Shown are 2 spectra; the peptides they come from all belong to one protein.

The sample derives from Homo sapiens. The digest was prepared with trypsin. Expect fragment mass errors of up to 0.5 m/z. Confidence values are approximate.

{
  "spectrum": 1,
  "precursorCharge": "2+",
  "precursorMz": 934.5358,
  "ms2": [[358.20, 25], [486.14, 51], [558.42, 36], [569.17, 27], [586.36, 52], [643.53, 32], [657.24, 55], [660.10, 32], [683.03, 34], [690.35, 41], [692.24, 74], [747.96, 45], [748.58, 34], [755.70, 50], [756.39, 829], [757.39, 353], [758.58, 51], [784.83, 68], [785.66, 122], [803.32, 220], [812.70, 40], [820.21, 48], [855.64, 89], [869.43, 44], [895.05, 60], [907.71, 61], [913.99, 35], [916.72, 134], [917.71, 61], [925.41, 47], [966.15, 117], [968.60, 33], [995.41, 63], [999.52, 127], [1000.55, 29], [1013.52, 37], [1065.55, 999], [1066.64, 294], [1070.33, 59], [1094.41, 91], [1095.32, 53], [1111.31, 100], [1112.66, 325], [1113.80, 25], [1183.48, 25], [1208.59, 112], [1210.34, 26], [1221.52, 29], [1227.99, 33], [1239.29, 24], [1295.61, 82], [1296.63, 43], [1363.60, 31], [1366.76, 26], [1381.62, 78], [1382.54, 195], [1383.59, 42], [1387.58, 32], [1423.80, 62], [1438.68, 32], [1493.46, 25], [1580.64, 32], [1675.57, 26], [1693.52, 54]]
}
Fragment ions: y15^2+ (747.96) | y8 (756.39) | y8 iso1 (757.39) | b7 (803.32) | y9 (855.64) | y10 (968.60) | b9-18 (995.41) | b9 (1013.52) | y11 (1065.55) | y11 iso1 (1066.64) | b10-18 (1094.41) | b10-18 iso1 (1095.32) | b10 (1112.66) | b10 iso1 (1113.80) | y12 (1208.59) | y13 (1295.61) | y14 (1423.80) | b14 (1438.68)
Rank 1: ILFAQSE(+14.02)PLVPSAAALAR - strong

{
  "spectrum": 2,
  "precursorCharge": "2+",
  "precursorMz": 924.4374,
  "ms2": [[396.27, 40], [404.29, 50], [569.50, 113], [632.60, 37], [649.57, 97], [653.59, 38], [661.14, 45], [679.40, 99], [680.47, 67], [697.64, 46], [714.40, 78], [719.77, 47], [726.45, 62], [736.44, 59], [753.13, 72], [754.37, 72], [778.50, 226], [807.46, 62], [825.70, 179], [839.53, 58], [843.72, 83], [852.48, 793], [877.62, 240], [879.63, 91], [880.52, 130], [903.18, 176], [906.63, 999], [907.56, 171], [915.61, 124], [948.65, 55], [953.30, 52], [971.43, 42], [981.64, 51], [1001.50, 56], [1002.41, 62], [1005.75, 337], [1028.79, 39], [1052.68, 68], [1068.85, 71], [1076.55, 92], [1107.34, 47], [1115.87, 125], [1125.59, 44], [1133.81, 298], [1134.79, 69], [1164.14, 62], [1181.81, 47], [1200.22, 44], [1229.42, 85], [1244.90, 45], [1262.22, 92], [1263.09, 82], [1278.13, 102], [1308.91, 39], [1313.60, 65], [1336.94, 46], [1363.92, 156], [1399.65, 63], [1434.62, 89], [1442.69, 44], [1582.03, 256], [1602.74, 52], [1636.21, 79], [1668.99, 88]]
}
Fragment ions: b3-18 (396.27) | y6 (649.57) | b6-18 (697.64) | y7 (778.50) | b8-18 (825.70) | b8 (843.72) | y8 (877.62) | parent-18^2+ (915.61) | y9 (948.65) | b10 (971.43) | y10 (1005.75) | b11-18 (1052.68) | y11 (1076.55) | y12-18 (1115.87) | y12 (1133.81) | y12 iso1 (1134.79) | b12-18 (1181.81) | y13-18 (1244.90) | b13 (1313.60) | y14 (1363.92) | y15 (1434.62) | b14-18 (1442.69) | y16 (1582.03) | b16 (1602.74) | y17 (1668.99)
Rank 1: (+42.01)-HSFATEGAGAVENFAAAR - strong

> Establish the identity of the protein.
Protein FAM83H (FAM83H, Q6ZRV2).

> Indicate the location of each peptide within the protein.
ILFAQSEPLVPSAAALAR (276-293), HSFATEGAGAVENFAAAR (410-427).

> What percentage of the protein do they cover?
They cover 3% of the protein, 36 of its 1179 residues.